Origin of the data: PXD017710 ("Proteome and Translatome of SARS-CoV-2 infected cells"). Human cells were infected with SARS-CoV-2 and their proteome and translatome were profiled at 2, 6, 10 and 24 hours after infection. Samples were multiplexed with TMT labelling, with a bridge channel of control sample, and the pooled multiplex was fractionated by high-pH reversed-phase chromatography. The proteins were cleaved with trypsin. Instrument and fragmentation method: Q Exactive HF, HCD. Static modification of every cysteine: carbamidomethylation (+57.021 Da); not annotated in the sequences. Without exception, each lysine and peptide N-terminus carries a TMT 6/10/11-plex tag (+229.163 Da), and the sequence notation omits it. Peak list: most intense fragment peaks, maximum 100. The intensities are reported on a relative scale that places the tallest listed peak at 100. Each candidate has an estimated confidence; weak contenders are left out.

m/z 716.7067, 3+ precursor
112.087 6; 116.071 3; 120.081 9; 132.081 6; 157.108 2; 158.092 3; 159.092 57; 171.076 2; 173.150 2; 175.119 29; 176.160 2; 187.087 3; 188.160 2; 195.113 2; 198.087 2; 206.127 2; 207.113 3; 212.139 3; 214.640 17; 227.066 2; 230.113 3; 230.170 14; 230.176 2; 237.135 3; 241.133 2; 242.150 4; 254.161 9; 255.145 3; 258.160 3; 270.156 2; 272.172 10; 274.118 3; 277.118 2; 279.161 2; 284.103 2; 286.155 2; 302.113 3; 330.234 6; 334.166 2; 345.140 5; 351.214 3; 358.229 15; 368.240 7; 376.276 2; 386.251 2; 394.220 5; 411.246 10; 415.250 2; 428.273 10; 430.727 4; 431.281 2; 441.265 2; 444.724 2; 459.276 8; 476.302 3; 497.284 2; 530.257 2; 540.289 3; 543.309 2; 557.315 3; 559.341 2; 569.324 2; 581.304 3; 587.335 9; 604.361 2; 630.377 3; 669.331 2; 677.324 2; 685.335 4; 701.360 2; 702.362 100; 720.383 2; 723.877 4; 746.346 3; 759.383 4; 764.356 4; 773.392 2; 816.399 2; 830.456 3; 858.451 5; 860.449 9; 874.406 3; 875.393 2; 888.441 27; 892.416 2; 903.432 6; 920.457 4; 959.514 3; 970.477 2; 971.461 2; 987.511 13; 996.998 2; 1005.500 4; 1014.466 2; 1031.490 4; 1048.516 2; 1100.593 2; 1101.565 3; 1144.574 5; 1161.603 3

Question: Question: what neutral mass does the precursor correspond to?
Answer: The m/z less the proton mass (1.00728), all multiplied by 3, is 2147.098 Da.

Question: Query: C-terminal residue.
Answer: Arginine [R].

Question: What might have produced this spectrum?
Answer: QTQDWVLQSFEEPRR
Estimated confidence: 0.99

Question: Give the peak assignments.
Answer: b4 = 702.362; imm(W) = 159.092; y1 = 175.119; b5 = 888.441; y3++ = 214.640; b1 = 358.229; intact tag = 230.170; b6 = 987.511; y3-NH3 = 411.246; y3 = 428.273; a5 = 860.449; b3 = 587.335; internal PR = 254.161; imm(F) = 120.081; b2 = 459.276; a1 = 330.234; y7-NH3 = 903.432; imm(R-NH3) = 112.087; internal TQD = 345.140; y9-NH3 = 1144.574; internal LQ = 242.150; y11++ = 723.877; y7 = 920.457; y8-NH3 = 1031.490; b4-NH3 = 685.335; y4 = 557.315; y9++ = 581.304; internal DW = 302.113; internal WV-CO = 258.160; y1-NH3 = 158.092; a6 = 959.514; y4-NH3 = 540.289; internal DW-CO = 274.118; y9 = 1161.603; internal TQ = 230.113; b2-H2O = 441.265; y6-NH3 = 816.399; y8 = 1048.516; y4++ = 279.161; b3-H2O = 569.324; a2 = 431.281; y5-NH3 = 669.331; internal FE = 277.118; y1-H2O = 157.108; b7 = 1100.593; y4-H2O++ = 270.156; b6-NH3 = 970.477; a3 = 559.341; internal WV = 286.155; y3-NH3++ = 206.127

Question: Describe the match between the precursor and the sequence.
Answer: Theory gives m/z 716.7060; the error is then +0.9 ppm.

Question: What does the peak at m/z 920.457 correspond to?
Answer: mz=920.457; ion=y7; description=the last 7 residues (SFEEPRR), charge 1+

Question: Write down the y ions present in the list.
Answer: y1, y3, y4, y7, y8, y9 and y11.

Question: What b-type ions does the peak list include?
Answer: b1, b2, b3, b4, b5, b6 and b7.